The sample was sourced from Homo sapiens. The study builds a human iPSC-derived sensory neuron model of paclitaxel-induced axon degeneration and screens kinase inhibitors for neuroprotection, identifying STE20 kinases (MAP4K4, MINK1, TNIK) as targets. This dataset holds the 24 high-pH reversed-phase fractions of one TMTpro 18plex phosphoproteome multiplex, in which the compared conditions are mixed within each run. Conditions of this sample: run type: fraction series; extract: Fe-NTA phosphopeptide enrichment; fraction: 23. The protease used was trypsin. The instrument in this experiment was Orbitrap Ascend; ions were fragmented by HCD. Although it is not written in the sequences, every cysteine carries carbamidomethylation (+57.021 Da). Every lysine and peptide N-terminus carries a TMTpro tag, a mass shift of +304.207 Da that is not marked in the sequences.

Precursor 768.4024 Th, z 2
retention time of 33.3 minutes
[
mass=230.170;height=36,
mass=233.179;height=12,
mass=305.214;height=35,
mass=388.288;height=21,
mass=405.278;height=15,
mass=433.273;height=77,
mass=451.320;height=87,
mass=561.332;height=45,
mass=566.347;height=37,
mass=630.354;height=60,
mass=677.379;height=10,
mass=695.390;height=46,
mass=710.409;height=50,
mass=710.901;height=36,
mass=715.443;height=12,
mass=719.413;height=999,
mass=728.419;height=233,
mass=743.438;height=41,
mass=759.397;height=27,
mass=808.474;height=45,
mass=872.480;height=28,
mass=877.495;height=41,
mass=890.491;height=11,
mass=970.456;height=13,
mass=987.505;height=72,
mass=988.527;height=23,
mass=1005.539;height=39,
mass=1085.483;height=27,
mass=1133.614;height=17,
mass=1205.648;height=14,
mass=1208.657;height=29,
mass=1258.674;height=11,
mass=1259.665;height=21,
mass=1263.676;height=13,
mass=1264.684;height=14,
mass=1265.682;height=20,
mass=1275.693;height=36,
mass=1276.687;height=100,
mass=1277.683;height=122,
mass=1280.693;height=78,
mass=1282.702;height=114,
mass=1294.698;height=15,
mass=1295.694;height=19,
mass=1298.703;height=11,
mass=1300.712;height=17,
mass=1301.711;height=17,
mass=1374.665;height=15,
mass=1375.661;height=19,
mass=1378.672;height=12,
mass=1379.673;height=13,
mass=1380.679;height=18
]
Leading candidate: QQS(ph)IEDK (99%)
Modified residues: phosphorylation on S3; Chemical formula: C50[13C]14H109N12[15N]4O24P; Monoisotopic mass: 1534.7889 Da; Mass error: +0.9 ppm; Explained intensity: 58%; Backbone bonds with an ion: 6 of 6; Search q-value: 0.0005; From protein: Protein PRRC2B (PRRC2B, Q5JSZ5); Protein positions: 478-484; Organism: Homo sapiens
Peaks accounted for:
- 451.320: y1+ +K
- 566.347: y2+ +D
- 695.390: y3+ +E
- 808.474: y4+ +I
- 433.273: b1+ +Q
- 561.332: b2+ +Q
- 970.456: b5+ +S(ph)IE
- 1085.483: b6+ +D
- 677.379: y3-H2O+
- 877.495: y5-H3PO4+
- 630.354: b3-H3PO4+
- 743.438: b4-H3PO4+
- 872.480: b5-H3PO4+
- 987.505: b6-H3PO4+
- 405.278: a1+
- 719.413: precursor-H3PO4++
- 759.397: precursor-H2O++
- 305.214: whole tag